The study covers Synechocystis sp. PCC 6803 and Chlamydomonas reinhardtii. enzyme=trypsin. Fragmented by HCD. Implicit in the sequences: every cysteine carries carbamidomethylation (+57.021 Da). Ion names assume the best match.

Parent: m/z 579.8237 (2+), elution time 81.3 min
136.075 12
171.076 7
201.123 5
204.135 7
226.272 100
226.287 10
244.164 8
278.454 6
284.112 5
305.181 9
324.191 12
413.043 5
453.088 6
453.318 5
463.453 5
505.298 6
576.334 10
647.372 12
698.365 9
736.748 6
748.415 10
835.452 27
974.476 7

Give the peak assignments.
204.135 = y(2), 305.181 = y(3), 324.191 = b(3), 505.298 = y(5), 576.334 = y(6), 647.372 = y(7), 748.415 = y(8), 835.452 = y(9)

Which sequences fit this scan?
1) (pyro)-QVISTAASLTGK (prob. 0.99)

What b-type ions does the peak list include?
b3.

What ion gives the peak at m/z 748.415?
That's y(8) at m/z 748.415, in other words the last 8 residues (TAASLTGK), charge 1+.

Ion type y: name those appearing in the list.
y2, y3, y5, y6, y7, y8 and y9.